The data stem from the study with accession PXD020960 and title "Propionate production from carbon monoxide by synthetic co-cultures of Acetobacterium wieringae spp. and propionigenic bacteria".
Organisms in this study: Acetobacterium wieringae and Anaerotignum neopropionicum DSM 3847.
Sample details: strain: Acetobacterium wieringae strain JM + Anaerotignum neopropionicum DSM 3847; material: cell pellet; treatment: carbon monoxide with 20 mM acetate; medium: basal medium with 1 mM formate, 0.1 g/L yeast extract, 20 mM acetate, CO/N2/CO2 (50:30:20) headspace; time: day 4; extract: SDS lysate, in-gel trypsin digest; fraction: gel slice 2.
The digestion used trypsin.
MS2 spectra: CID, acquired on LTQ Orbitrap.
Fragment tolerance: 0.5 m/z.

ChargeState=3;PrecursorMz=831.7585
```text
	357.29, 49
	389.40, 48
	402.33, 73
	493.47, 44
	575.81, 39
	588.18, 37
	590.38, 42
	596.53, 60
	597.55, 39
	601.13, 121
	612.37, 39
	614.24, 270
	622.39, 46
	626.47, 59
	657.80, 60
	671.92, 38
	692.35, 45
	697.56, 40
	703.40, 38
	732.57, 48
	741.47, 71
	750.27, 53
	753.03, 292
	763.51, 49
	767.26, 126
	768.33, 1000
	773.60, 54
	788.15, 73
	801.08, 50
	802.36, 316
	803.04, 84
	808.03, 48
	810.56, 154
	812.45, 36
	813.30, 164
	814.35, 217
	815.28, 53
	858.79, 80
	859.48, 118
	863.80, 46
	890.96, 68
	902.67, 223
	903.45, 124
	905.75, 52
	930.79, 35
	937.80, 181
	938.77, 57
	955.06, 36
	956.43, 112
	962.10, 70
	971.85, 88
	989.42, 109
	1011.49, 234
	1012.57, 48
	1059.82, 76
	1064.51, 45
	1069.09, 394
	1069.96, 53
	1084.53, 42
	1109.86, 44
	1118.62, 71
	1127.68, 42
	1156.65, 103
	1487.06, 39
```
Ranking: {"AGEVDM(+15.99)ASIVPSLTSQKVDGMTLK": "high, 90%"}
Modified residues: oxidation on M6; Chemical formula: C105H181N27O38S2; Mass error: +1.4 ppm; Explained intensity: 32%; Backbone bonds with an ion: 8 of 23; Residues the ladder does not order: A1-E3, I9-V10, P11-K17, V18-K24
Labelled peaks: y7+ = 763.51 | y14++ = 753.03 | y16++ = 859.48 | y17++ = 902.67 | y18++ = 937.80 | y19++ = 1011.49 | y20++ = 1069.09 | y21++ = 1118.62 | b4+ = 357.29 | b10+ = 989.42 | b6-H2O+ = 601.13 | y15++ or b16++ = 802.36